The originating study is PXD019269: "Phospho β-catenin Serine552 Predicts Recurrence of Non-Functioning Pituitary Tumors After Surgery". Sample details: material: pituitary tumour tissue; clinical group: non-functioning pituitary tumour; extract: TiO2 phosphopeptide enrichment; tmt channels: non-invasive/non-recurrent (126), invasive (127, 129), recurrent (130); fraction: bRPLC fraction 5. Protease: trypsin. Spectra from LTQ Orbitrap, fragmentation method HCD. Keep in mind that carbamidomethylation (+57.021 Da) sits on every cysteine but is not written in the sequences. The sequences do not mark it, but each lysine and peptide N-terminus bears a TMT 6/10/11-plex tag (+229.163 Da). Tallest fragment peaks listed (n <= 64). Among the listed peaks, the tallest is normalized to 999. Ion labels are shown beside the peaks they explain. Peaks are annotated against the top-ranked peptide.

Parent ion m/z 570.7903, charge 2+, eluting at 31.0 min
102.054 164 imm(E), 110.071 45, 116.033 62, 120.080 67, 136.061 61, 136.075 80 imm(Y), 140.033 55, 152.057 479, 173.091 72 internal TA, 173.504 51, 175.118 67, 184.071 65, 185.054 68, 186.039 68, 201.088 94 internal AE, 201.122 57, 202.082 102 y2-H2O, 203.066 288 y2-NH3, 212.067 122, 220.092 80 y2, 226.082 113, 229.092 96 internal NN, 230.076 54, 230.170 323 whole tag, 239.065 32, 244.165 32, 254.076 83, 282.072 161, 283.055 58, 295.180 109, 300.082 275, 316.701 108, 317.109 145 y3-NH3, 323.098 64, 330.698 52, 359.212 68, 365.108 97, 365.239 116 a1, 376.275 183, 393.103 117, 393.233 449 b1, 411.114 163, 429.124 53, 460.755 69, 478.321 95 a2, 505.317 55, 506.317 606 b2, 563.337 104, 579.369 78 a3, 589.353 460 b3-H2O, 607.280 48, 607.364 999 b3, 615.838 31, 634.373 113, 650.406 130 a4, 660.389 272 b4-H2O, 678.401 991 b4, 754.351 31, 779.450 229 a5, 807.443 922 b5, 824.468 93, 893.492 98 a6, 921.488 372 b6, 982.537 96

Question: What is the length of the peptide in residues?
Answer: The peptide has 8 residues.

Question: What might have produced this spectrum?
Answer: YLTAENNS
Confidence in the match: 98%